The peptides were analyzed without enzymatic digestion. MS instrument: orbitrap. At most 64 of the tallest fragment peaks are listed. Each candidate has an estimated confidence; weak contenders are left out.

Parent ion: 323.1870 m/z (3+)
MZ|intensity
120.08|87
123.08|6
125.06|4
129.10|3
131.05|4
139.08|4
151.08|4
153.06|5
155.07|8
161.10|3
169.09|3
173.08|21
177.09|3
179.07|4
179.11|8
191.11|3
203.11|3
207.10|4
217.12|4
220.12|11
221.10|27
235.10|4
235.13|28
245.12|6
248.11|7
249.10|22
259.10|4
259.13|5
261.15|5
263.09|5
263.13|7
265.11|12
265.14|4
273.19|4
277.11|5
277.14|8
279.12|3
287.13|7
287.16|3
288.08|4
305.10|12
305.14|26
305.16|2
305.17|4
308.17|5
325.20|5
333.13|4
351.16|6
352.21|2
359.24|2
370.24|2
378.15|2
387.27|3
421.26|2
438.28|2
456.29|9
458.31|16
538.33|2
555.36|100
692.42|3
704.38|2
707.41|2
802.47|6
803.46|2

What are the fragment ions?
555.36 y5, 120.08 immonium F, 458.31 y4, 325.20 internal PAR, 207.10 b3^2+, 692.42 y6, 387.27 y3, 803.46 y7-NH3, 538.33 y5-NH3, 370.24 y3-NH3

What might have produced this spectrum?
1) FQHPARLV - 99%

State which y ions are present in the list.
y3, y4, y5 and y6.

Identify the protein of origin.
Cell division cycle and apoptosis regulator protein 1 (CCAR1, Q8IX12), residues 478 to 485.

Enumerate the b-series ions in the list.
b3.